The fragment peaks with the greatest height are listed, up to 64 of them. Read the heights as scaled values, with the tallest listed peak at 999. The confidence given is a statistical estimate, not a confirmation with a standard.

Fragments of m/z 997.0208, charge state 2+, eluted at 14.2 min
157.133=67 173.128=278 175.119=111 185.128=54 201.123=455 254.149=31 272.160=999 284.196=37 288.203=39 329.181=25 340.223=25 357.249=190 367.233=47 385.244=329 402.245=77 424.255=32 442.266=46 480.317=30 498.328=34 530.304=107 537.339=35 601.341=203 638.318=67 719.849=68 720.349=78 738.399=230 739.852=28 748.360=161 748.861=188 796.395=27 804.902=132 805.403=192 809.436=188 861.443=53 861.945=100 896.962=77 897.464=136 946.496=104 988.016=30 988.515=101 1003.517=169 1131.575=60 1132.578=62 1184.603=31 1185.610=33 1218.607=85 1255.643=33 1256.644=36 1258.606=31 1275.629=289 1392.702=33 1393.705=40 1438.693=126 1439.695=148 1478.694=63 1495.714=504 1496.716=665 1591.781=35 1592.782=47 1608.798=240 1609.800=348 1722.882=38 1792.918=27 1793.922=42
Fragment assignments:
  175.119 y1 +R
  288.203 y2 +L
  402.245 y3 +N
  530.304 y4 +Q
  601.341 y5 +A
  738.399 y6 +H
  809.436 y7 +A
  946.496 y8 +H
  1003.517 y9 +G
  1131.575 y10 +Q
  1218.607 y11 +S
  1275.629 y12 +G
  638.318 y12^2
  1438.693 y13 +Y
  719.849 y13^2
  1495.714 y14 +G
  748.360 y14^2
  1608.798 y15 +I
  804.902 y15^2
  861.443 y16^2 +I
  1792.918 y17 +A
  896.962 y17^2
  201.123 b2 +TV
  272.160 b3 +A
  385.244 b4 +I
  498.328 b5 +I
  1184.603 b12
  1255.643 b13 +A
  1392.702 b14 +H
  1591.781 b16 +AQ
  796.395 b16^2
  1258.606 y12-17
  1478.694 y14-17
  739.852 y14-17^2
  254.149 b3-18
  367.233 b4-18
  480.317 b5-18
  537.339 b6-18
  173.128 a2
  357.249 a4
  988.016 p-18^2
  988.515 p-17^2
  157.133 AI-28 internal
  185.128 AI internal
  284.196 VAI internal
  720.349 y13^2 M+1
  748.861 y14^2 M+1
  805.403 y15^2 M+1
  861.945 y16^2 M+1
  897.464 y17^2 M+1
  1132.578 y10 M+1
  1185.610 b12 M+1
  1256.644 b13 M+1
  1393.705 b14 M+1
  1439.695 y13 M+1
  1496.716 y14 M+1
  1592.782 b16 M+1
  1609.800 y15 M+1
  1793.922 y17 M+1
Peptide call: TVAIIGYGSQGHAHAQNLR
Confidence: 99%
PTMs: none
Mass error: -1.0 ppm
Explained intensity: 98%
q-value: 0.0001
Measured neutral mass: 1992.027 Da
Stretches of unproven order: T1-V2

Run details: Sample details: organism: SEM1b microbial consortium (Ruminiclostridium thermocellum, Coprothermobacter proteolyticus, Methanothermobacter thermautotrophicus and others); material: cells from culture; medium: spruce cellulose medium; time: 13 h. Digested with trypsin. Mass spectrometer: Q Exactive. Fragmentation method: HCD.